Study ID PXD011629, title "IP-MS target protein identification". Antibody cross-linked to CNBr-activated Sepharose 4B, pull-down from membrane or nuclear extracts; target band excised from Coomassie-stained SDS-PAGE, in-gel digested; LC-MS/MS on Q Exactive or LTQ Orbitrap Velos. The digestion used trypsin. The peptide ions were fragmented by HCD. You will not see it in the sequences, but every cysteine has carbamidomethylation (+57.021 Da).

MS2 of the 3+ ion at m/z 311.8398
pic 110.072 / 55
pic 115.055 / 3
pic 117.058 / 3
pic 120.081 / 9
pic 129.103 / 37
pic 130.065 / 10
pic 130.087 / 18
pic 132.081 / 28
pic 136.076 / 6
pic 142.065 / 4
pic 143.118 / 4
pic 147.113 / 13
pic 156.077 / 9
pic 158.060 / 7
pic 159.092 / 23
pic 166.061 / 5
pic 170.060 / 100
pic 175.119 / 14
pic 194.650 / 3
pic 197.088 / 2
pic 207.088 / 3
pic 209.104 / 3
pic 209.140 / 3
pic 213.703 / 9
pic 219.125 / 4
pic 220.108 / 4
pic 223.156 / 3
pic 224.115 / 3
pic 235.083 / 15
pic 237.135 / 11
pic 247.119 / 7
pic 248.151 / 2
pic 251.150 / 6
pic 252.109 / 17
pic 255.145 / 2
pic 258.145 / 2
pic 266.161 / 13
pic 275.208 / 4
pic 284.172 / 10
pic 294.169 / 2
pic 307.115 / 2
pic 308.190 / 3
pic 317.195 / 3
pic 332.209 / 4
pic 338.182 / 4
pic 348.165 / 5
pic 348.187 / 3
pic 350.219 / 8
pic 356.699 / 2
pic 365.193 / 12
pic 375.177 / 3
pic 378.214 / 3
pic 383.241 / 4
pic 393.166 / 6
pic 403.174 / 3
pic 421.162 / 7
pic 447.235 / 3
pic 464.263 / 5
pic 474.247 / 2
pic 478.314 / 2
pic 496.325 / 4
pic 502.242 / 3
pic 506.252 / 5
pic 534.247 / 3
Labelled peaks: 147.11 y1 +K | 284.17 y2 +H | 383.24 y3 +V | 496.33 y4 +L | 317.20 y5²⁺ +H | 129.10 y1-H2O | 130.09 y1-NH3 | 266.16 y2-H2O | 478.31 y4-H2O | 421.16 b3-NH3 | 534.25 b4-NH3 | 350.22 internal HLV | 365.19 internal NHL | 464.26 internal NHLV | 110.07 immonium H | 159.09 immonium W
Interpretation: WNHLVHK
P(correct): 0.99
Mods: none
Chemical formula: C44H64N14O9
Precursor mass error: -0.5 ppm
Intensity explained: 38%
Cleavages seen: 5 of 6
Measured neutral mass: 932.498 Da
Order not shown by the fragments: W1-N2